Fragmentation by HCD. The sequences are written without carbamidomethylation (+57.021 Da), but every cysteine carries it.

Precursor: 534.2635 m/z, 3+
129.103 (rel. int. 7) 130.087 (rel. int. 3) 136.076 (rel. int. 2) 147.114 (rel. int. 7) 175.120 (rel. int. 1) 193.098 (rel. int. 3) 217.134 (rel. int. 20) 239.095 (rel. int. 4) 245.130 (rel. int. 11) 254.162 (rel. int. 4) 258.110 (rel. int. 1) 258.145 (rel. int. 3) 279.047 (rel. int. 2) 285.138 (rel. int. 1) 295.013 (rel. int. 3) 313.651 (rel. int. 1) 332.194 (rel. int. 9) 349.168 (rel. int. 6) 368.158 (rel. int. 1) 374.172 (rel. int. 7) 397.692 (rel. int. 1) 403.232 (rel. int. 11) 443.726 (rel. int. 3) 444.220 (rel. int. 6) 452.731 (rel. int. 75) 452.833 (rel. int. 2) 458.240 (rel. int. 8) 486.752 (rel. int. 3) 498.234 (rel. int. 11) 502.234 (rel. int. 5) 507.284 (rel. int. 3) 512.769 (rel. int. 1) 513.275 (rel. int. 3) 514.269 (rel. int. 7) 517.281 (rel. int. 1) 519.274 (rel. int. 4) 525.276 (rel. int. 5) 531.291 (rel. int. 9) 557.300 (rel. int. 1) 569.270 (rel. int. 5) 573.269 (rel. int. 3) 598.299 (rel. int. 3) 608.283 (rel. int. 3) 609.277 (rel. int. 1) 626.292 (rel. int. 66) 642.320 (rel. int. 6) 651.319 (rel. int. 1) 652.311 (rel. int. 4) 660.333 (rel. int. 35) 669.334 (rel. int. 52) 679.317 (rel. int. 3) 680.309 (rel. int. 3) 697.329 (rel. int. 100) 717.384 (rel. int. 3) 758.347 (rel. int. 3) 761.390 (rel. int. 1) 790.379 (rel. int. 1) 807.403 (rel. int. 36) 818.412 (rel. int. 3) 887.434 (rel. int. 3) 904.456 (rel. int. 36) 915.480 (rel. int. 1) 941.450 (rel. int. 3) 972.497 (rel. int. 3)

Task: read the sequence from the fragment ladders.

Precursor (3+) at m/z 534.2635: neutral mass 1599.769 Da.

y series read C-terminus first; origin at water plus a proton (19.018):
y1 147.114: +128.096 = K
y3 332.194: +185.080 = a gap that fits A + N, or G + Q (order open)
y4 403.232: +71.038 = A
y5 531.291: +128.059 = Q
y6 660.333: +129.042 = E
y7 807.403: +147.070 = F
y8 904.456: +97.053 = P
Delta (MH+ - last y): 696.32 = residues left unassigned

The b series is read from the N-terminus and starts from a proton (1.007):
b2 254.162: +253.155 = a gap that fits P + R (order open)
b4 498.234: +244.072 = a gap that fits D + E, or M(+15.99) + P (order open)
b5 569.270: +71.036 = A
b6 626.292: +57.022 = G
b7 697.329: +71.037 = A
b9 941.450: +244.121 = a gap that fits F + P, or L/I + M (order open)

From these steps alone: (253.155 Da)(244.072 Da)AGAPFEQA(185.080 Da)K.

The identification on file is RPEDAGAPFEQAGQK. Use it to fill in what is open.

253.155: RP, 253.154 by calculation
244.072: ED, 244.070 by calculation
185.080: GQ, 185.080 by calculation
The peptide's calculated mass is 1599.764 Da.

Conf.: confident
Ion assignments:
129.103	y1-H2O
130.087	y1-NH3
147.114	y1
217.134	internal PF-CO
245.130	internal PF
254.162	b2
258.110	internal EQ
258.145	y2-NH3
285.138	b5 2+
313.651	b6 2+
332.194	y3
349.168	b7 2+
374.172	internal PFE
397.692	b8 2+
403.232	y4
443.726	y8-H2O 2+
444.220	y8-NH3 2+
452.731	y8 2+
498.234	b4
502.234	internal PFEQ
514.269	y5-NH3
531.291	y5
569.270	b5
573.269	internal PFEQA
598.299	a6
608.283	b6-H2O
626.292	b6
642.320	y6-H2O
660.333	y6
669.334	a7
679.317	b7-H2O
680.309	b7-NH3
697.329	b7
790.379	y7-NH3
807.403	y7
887.434	y8-NH3
904.456	y8
941.450	b9